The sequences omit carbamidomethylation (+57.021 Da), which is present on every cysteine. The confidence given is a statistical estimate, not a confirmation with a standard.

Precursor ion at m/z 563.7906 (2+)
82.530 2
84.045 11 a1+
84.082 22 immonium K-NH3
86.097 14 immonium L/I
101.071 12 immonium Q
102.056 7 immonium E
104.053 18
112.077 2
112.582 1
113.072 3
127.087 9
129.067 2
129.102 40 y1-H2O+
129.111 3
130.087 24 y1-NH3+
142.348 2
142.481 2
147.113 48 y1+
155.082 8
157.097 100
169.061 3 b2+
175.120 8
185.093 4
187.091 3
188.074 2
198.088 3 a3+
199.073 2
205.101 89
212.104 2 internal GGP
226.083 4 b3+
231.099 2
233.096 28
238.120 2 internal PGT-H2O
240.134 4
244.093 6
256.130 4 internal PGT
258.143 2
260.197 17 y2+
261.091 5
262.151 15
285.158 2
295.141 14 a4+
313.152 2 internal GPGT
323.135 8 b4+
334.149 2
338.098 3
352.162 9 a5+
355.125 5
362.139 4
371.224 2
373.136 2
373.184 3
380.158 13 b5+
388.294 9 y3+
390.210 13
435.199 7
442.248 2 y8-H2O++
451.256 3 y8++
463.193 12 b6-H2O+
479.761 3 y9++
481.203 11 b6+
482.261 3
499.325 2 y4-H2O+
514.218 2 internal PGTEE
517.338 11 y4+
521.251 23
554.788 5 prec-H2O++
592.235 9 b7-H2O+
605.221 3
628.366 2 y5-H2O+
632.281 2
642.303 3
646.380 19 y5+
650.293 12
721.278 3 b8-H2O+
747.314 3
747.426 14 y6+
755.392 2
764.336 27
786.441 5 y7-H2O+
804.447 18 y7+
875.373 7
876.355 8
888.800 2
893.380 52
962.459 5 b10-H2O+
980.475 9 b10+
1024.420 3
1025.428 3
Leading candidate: (pyro)-QGGPGTEEKLK (prob. 99%)
Modifications: cyclisation to pyroglutamate on the N-terminus
Chemical formula: C48H79N13O18
Calculated monoisotopic mass: 1125.5666 Da
Share of listed intensity explained: 44%
Cleavages seen: 9 of 10
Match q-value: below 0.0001
Protein match: Uncharacterized protein (LtaPh_2706400, A0A640KK59)
Position in protein: 181-191
Taxon: Leishmania tarentolae
Observed mass: 1125.567 Da
Residues whose order the peaks leave open: Q1-G2
Another precursor seems to contribute: TMENEMQSR (2+), giving 175.12 is y1+; 233.10 is b2+; 262.15 is y2+; 362.14 is b3+; 390.21 is y3+; 521.25 is y4+; 605.22 is b5+; 650.29 is y5+; 764.34 is y6+; 893.38 is y7+; 1024.42 is y8+

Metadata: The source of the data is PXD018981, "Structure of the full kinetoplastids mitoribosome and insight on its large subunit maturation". Organisms in this study: Leishmania tarentolae and Trypanosoma cruzi cruzi. The digestion used trypsin. MS/MS acquired on Q Exactive.